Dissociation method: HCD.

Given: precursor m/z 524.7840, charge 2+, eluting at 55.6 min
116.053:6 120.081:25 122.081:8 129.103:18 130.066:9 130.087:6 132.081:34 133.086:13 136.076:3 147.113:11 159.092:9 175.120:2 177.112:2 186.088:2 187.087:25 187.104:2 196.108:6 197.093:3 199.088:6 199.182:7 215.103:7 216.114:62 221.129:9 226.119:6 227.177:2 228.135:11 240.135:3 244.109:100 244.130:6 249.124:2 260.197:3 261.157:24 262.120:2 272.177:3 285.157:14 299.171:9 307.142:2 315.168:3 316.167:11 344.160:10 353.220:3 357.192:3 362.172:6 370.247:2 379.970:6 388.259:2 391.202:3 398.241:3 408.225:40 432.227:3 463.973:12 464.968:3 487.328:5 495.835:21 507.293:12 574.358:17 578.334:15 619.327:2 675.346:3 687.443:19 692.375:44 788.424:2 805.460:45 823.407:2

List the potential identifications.
GWLNAVFNK - 99%

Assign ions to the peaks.
120.081: immonium F; 129.103: y1-H2O; 130.087: y1-NH3; 147.113: y1; 159.092: immonium W; 186.088: NA internal; 216.114: a2; 228.135: LN internal; 244.109: b2; 244.130: y2-NH3; 261.157: y2; 262.120: FN internal; 285.157: NAV internal; 299.171: LNA internal; 357.192: b3; 391.202: y3-NH3; 398.241: LNAV internal; 408.225: y3; 432.227: NAVF internal; 507.293: y4; 578.334: y5; 675.346: y6-NH3; 692.375: y6; 805.460: y7